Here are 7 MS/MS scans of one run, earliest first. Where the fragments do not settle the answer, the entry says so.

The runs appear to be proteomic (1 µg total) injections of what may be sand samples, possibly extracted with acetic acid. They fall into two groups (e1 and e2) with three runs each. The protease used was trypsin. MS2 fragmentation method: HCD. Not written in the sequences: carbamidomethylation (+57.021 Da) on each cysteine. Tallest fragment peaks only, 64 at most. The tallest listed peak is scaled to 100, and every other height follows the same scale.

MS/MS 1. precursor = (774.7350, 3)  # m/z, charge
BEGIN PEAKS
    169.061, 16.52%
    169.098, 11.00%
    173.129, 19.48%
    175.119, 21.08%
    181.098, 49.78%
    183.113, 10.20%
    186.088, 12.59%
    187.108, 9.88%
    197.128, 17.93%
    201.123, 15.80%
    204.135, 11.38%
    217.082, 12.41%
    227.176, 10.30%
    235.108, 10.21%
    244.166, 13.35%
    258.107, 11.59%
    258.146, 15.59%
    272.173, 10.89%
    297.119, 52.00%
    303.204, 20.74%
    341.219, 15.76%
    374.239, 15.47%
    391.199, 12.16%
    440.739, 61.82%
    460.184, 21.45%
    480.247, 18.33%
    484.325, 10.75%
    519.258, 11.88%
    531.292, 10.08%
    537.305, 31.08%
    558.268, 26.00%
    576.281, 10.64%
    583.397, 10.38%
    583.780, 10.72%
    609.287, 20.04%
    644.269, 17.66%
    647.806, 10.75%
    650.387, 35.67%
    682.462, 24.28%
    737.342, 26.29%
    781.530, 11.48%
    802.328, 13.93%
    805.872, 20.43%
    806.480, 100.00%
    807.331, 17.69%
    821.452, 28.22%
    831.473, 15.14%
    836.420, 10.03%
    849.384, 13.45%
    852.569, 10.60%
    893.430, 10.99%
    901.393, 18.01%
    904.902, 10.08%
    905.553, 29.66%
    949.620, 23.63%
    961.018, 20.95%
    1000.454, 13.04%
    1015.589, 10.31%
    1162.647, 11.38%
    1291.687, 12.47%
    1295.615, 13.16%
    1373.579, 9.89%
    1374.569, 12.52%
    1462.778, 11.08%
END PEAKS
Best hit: REEEEEVVEEDPAVVVPVLR, probability 90%
Chemical formula: C100H164N26O37
Matched intensity: 14%
Fragment annotation: 175.12 = y1, 484.33 = y4, 583.40 = y5, 682.46 = y6, 781.53 = y7, 802.33 = b6, 852.57 = y8, 901.39 = b7, 949.62 = y9, 1000.45 = b8, 1373.58 = b11

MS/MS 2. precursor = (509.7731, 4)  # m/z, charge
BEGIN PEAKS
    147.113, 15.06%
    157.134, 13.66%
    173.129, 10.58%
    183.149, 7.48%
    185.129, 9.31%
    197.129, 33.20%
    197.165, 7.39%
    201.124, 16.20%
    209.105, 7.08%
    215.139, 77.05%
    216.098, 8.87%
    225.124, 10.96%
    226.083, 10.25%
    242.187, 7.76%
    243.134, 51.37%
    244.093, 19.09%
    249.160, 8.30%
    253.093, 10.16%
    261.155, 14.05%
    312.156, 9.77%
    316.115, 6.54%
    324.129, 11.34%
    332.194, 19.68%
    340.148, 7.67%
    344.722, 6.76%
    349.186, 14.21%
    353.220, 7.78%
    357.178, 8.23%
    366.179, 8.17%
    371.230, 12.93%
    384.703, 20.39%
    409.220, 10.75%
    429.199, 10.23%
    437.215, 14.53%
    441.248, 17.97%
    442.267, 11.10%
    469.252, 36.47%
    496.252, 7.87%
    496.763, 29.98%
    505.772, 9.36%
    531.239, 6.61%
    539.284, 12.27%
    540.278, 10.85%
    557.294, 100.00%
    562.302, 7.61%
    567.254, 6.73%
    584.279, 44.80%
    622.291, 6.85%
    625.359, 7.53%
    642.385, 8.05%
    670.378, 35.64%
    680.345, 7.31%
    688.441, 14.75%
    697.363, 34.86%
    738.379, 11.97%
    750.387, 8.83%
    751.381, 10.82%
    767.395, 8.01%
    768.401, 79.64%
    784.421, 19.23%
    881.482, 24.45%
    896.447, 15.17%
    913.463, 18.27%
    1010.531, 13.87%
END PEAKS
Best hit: KLEADINELEIALDHANK, probability 99%
Chemical formula: C88H146N24O31
Matched intensity: 81%
Fragment annotation: 147.11 = y1, 157.13 = IA-CO internal, 185.13 = IA internal, 209.11 = HA internal, 215.14 = LE-CO internal, 216.10 = NE-CO internal, 225.12 = LE-H2O internal, 226.08 = NE-H2O internal, 242.19 = b2, 243.13 = LE internal, 244.09 = NE internal, 253.09 = DH internal, 261.16 = y2, 316.12 = EAD internal, 324.13 = DHA internal, 332.19 = y3, 349.19 = y6++, 353.22 = b3-H2O, 357.18 = INE internal, 366.18 = LDH internal, 371.23 = b3, 384.70 = y7++, 429.20 = LEAD internal, 437.22 = ALDH internal, 441.25 = y8++, 442.27 = b4, 469.25 = y4, 496.76 = y9-H2O++, 505.77 = y9++, 539.28 = b5-H2O, 557.29 = b5, 567.25 = y5-NH3, 584.28 = y5, 642.39 = a6, 670.38 = b6, 697.36 = y6, 750.39 = y7-H2O, 751.38 = y7-NH3, 767.40 = b7-NH3, 768.40 = y7, 784.42 = b7, 881.48 = y8, 913.46 = b8, 1010.53 = y9

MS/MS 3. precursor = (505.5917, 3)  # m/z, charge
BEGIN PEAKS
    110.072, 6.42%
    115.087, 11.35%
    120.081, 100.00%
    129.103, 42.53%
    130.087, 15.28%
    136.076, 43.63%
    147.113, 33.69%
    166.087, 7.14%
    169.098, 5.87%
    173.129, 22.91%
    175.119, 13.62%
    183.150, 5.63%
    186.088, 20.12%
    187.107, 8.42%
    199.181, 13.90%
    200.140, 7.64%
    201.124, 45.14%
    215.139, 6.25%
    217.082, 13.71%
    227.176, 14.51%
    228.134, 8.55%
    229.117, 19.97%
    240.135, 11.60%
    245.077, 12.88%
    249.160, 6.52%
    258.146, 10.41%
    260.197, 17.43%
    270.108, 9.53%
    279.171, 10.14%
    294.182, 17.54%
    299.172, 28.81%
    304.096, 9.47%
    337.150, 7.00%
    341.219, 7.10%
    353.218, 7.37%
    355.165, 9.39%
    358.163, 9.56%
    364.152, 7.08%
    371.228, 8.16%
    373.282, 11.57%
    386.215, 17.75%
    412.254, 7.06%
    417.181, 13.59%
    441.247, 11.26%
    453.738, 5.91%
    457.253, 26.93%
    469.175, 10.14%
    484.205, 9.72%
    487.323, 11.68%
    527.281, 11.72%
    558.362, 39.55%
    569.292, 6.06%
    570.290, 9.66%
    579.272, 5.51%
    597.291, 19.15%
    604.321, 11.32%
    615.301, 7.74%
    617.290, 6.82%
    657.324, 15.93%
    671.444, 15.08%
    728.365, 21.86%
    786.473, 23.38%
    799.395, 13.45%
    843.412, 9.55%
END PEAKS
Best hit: ISIGMDVAASEFFK, probability 99%
Chemical formula: C69H107N15O21S
Matched intensity: 42%
Fragment annotation: 120.08 = immonium F, 129.10 = y1-H2O, 130.09 = y1-NH3, 147.11 = y1, 173.13 = a2, 201.12 = b2, 240.14 = SIG-H2O internal, 258.15 = SIG internal, 294.18 = y2, 304.10 = GMD internal, 353.22 = b4-H2O, 364.15 = SEF internal, 371.23 = b4, 417.18 = IGMD internal, 441.25 = y3, 570.29 = y4, 617.29 = b6, 657.32 = y5, 728.37 = y6, 799.40 = y7

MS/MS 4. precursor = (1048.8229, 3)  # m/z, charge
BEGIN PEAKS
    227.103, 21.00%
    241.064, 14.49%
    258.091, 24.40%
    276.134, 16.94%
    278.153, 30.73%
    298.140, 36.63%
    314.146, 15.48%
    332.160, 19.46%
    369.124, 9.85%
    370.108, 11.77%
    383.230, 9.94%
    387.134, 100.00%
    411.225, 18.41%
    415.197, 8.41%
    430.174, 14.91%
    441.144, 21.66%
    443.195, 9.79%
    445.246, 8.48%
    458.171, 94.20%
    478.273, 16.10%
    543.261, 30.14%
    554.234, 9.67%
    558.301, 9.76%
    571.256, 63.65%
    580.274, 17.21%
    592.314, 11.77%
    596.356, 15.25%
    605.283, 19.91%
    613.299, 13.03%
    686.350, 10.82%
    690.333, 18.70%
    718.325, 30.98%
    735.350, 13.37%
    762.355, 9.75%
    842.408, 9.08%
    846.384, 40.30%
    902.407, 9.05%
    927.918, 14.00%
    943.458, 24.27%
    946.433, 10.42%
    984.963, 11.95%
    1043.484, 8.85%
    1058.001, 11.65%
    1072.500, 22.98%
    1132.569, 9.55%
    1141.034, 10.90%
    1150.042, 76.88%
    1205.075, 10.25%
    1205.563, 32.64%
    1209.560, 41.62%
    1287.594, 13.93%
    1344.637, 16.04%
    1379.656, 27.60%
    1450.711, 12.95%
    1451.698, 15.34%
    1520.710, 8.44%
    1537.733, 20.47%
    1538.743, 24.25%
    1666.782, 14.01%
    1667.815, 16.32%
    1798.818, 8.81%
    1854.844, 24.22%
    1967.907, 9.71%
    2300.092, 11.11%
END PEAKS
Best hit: CPEALFQPSFLGMESAGIHETSYNSIMK, probability 99%
Chemical formula: C138H210N34O44S3
Matched intensity: 78%
Fragment annotation: 227.10 = PE internal, 258.09 = b2, 276.13 = FQ internal, 278.15 = y2, 298.14 = PEA internal, 332.16 = PSF internal, 369.12 = b3-H2O, 387.13 = b3, 411.23 = PEAL internal, 430.17 = a4, 445.25 = PSFL internal, 458.17 = b4, 478.27 = y4, 543.26 = a5, 571.26 = b5, 592.31 = y5, 605.28 = y10++, 686.35 = PEALFQ internal, 690.33 = y12++, 718.33 = b6, 842.41 = y7, 846.38 = b7, 927.92 = y17++, 943.46 = y8, 1058.00 = y19++, 1072.50 = y9, 1141.03 = y21-H2O++, 1150.04 = y21++, 1205.08 = y22-H2O++, 1205.56 = y22-NH3++, 1209.56 = y10, 1287.59 = y23++, 1379.66 = y12, 1450.71 = y13, 1520.71 = y14-NH3, 1537.73 = y14, 1538.74 = y14 isotope, 1666.78 = y15, 1854.84 = y17, 1967.91 = y18

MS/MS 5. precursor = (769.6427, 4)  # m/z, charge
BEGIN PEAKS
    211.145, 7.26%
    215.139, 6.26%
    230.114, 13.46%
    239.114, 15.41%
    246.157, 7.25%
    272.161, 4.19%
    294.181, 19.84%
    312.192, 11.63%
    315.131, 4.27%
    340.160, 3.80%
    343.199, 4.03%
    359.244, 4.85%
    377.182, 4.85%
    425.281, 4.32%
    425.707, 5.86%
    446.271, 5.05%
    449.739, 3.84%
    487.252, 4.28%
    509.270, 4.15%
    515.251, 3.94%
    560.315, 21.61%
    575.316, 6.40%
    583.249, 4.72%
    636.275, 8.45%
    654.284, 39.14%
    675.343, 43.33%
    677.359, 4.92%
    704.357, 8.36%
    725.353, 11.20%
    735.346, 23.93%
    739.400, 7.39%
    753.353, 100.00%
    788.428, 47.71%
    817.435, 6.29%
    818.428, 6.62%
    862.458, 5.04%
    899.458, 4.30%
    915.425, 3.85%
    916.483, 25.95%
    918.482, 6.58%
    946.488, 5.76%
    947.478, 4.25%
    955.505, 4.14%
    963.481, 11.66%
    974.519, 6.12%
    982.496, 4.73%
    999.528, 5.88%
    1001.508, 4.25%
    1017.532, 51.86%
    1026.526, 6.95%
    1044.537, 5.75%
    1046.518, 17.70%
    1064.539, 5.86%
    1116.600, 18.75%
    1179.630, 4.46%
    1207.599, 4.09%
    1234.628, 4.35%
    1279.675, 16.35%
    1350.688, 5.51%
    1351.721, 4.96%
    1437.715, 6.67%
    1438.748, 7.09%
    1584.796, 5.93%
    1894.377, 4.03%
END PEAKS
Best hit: THTQDAVPLTLGQEFSAYVTQLDNSIAR, probability 99%
Chemical formula: C134H211N37O46
Matched intensity: 82%
Fragment annotation: 211.15 = PL internal, 215.14 = LT internal, 230.11 = TQ internal, 239.11 = b2, 246.16 = y2, 272.16 = TLG internal, 294.18 = PLT-H2O internal, 312.19 = PLT internal, 315.13 = QDA internal, 340.16 = b3, 343.20 = TQL internal, 359.24 = y3, 377.18 = b7++, 425.71 = b8++, 446.27 = y4, 449.74 = y8-H2O++, 509.27 = y9++, 560.32 = y5, 583.25 = b5, 636.28 = b6-H2O, 654.28 = b6, 675.34 = y6, 725.35 = a7, 735.35 = b7-H2O, 753.35 = b7, 788.43 = y7, 899.46 = y8-NH3, 916.48 = y8, 963.48 = b9, 999.53 = y9-H2O, 1017.53 = y9, 1046.52 = b10-H2O, 1064.54 = b10, 1116.60 = y10, 1234.63 = b12, 1279.68 = y11, 1350.69 = y12, 1437.72 = y13, 1584.80 = y14

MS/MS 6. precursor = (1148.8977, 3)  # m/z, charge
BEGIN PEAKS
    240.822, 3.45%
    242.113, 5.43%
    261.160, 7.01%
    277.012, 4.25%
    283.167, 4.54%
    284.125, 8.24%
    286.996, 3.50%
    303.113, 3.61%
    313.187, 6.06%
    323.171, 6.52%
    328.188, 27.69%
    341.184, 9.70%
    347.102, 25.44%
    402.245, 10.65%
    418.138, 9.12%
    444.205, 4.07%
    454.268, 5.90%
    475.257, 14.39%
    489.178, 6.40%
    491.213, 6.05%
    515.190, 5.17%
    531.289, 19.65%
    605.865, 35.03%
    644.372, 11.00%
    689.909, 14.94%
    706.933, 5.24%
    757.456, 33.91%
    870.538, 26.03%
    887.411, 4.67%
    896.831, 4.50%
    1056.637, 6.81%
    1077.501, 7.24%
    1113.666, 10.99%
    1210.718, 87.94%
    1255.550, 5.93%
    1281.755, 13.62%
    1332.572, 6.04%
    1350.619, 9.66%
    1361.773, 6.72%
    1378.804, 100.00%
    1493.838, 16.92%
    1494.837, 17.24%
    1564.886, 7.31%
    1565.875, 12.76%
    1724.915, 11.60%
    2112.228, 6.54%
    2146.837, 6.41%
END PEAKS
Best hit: DVLFLDDCVGSEVEAACADPAPGSVILLENLR, probability 99%
Chemical formula: C148H238N38O52S2
Matched intensity: 86%
Fragment annotation: 242.11 = PGS internal, 261.16 = LF internal, 284.13 = ADP internal, 303.11 = AAC internal, 323.17 = PAPG internal, 328.19 = b3, 341.18 = PGSV internal, 347.10 = CAD internal, 402.25 = y3, 418.14 = ACAD internal, 454.27 = PGSVI internal, 475.26 = b4, 491.21 = FLDD internal, 531.29 = y4, 605.87 = y11++, 644.37 = y5, 689.91 = y13++, 757.46 = y6, 870.54 = y7, 1056.64 = y9, 1077.50 = b9, 1113.67 = y10, 1210.72 = y11, 1281.76 = y12, 1332.57 = b12-H2O, 1361.77 = y13-NH3, 1378.80 = y13, 1493.84 = y14, 1494.84 = y14 isotope, 1564.89 = y15, 1724.92 = y16

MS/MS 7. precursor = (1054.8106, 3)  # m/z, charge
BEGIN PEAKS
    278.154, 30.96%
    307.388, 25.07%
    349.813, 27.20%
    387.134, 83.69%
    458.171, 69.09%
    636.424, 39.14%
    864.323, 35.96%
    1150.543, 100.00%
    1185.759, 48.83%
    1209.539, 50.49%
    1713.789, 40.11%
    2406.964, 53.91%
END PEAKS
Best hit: CPEAMFQPSFLGMESAGIHETSYNSIMK, probability 60%
Fragment annotation: 278.15 = y2, 387.13 = b3, 458.17 = b4